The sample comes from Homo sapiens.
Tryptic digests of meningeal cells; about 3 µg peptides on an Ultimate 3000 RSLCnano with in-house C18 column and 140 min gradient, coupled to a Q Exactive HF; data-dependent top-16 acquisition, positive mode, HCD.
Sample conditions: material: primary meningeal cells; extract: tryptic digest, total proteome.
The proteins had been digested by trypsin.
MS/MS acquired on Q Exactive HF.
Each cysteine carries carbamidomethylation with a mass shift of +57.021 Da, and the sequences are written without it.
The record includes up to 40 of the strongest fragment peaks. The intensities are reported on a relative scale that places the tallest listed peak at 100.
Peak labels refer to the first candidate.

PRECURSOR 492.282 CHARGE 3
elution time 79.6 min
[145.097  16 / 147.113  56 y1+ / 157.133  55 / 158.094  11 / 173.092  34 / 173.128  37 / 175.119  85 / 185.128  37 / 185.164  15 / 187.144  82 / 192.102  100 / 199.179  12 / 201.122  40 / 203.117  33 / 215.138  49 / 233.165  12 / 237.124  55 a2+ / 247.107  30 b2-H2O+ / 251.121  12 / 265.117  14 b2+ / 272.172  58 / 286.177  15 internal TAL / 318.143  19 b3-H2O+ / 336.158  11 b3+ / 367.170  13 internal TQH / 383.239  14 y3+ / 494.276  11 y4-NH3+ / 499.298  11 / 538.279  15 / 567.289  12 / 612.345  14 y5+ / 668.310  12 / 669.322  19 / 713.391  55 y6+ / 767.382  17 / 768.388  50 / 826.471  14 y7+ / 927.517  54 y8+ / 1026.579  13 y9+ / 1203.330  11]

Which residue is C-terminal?
Lysine, symbol K.

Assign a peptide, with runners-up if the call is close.
* YTALVTLTTQHVK [99%]

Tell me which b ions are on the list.
b2 and b3.

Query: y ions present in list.
y1, y3, y5, y6, y7, y8 and y9.

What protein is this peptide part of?
Microtubule-actin cross-linking factor 1, isoforms 1/2/3/4/5 (MACF1, Q9UPN3), residues 1392 to 1404.